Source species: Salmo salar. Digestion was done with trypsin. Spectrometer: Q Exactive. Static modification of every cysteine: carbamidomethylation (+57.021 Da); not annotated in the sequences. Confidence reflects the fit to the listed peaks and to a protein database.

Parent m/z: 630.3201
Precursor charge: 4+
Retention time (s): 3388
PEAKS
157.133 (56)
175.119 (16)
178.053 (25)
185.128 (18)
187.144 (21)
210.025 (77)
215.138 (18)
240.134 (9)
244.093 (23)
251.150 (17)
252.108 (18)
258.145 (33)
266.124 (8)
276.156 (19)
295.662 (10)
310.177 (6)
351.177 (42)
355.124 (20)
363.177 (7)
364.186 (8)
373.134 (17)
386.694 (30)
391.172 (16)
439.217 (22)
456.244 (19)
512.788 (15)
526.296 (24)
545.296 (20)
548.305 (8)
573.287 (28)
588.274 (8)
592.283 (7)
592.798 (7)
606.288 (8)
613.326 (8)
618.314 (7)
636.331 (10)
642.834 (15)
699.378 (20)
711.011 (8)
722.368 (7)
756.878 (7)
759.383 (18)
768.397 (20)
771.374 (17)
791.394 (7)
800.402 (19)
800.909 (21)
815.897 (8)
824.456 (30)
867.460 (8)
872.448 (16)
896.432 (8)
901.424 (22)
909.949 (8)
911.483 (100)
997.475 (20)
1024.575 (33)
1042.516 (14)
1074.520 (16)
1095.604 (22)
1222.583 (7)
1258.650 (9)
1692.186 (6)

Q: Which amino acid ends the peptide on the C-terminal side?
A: Lysine, written K.

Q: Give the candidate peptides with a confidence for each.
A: ALNHHQAFSDIINRYPDHLEK
Estimated probability: 99%
Not ruled out: none found

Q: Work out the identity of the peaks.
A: 157.133 is a(2), 351.177 is b(6)(2+), 258.145 is y(2)-18, 386.694 is b(7)(2+), 573.287 is b(5), 526.296 is y(4), 901.424 is y(7), 800.909 is b(14)-17(2+), 545.296 is a(5), 699.378 is y(11)(2+), 276.156 is y(2), 456.244 is int DIIN, 800.402 is y(13)(2+), 185.128 is b(2), 642.834 is y(10)(2+), 791.394 is b(20)(3+), 722.368 is b(13)-18(2+)

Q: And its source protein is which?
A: Complement C4-B (LOC106581002, A0A1S3NRS7), residues 670 to 690.

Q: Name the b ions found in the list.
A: b2, b5, b6, b7 and b20.